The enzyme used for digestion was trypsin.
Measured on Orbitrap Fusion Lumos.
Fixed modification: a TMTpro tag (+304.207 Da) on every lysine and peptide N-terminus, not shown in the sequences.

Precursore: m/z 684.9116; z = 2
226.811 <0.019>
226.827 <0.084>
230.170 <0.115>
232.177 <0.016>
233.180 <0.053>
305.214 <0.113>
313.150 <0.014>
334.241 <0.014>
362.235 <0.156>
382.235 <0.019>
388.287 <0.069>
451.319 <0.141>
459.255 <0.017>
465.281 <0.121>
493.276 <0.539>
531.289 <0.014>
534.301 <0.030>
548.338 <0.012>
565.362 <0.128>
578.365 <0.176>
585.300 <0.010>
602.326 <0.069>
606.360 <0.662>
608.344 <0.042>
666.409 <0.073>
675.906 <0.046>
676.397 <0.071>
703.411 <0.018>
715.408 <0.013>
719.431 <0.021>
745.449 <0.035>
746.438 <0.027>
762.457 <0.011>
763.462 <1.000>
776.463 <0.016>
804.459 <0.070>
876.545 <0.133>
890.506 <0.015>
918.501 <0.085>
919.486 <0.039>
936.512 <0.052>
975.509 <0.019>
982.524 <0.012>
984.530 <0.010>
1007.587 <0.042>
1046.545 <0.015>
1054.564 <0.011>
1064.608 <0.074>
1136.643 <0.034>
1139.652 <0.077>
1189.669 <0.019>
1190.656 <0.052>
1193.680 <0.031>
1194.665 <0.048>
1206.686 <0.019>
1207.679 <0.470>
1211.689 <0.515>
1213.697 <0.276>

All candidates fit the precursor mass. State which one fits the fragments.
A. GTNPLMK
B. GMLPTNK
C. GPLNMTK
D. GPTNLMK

B (GMLPTNK). Matched b and y ions: 4 for A, 13 for B, 4 for C and 4 for D.

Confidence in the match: 0.99
Annotation: 763.462 is y4+; 606.360 is b3+; 493.276 is b2+; 578.365 is a3+; 362.235 is b1+; 451.319 is y1+; 876.545 is y5+; 565.362 is y2+; 465.281 is a2+; 305.214 is intact tag; 918.501 is b6+; 666.409 is y3+; 676.397 is precursor-NH3++; 804.459 is b5+; 675.906 is precursor-H2O++; 1007.587 is y6+; 745.449 is y4-H2O+; 746.438 is y4-NH3+; 382.235 is y4++; 703.411 is b4+; 776.463 is a5+; 890.506 is a6+; 313.150 is int PTN; 334.241 is a1+; 548.338 is y2-NH3+